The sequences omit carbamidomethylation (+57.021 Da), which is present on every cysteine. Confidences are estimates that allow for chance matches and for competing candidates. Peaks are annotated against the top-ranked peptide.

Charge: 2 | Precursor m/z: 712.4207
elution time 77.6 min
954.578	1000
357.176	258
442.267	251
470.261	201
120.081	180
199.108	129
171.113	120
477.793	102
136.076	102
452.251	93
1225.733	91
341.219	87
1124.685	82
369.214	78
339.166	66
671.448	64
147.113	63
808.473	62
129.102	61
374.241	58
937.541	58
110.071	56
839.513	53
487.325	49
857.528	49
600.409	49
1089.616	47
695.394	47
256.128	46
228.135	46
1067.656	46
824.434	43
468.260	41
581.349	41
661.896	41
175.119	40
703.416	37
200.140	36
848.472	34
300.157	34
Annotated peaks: 147.113 y1 | 374.241 y3 | 487.325 y4 | 600.409 y5 | 671.448 y6 | 857.528 y7 | 954.578 y8 | 477.793 y8^2 | 1067.656 y9 | 1124.685 y10 | 1225.733 y11 | 661.896 y12^2 | 199.108 b2 | 300.157 b3 | 357.176 b4 | 470.261 b5 | 824.434 b8 | 129.102 y1-18 | 339.166 b4-18 | 452.251 b5-18 | 171.113 a2 | 442.267 a5 | 703.416 precursor-18^2 | 200.140 internal LN-28 | 228.135 internal LN | 256.128 internal PTG | 341.219 internal LLN | 369.214 internal PTGI | 468.260 internal IPWA | 581.349 internal PWALL
Hits:
1) TPTGIPWALLNLK - 99%
Modifications: none; Theoretical neutral mass: 1422.8235 Da; Error: +2.4 ppm; Backbone bonds with an ion: 11 of 12; Order not shown by the fragments: N11-L12

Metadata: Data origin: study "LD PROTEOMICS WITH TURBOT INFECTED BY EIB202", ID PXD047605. Organism(s): Scophthalmus maximus. Conditions of this sample: material: liver lipid droplets; time: 48 hours post-injection; treatment: PBS injection (control). The digest was prepared with trypsin. Peptides were fragmented with HCD and the spectra were recorded on Q Exactive HF.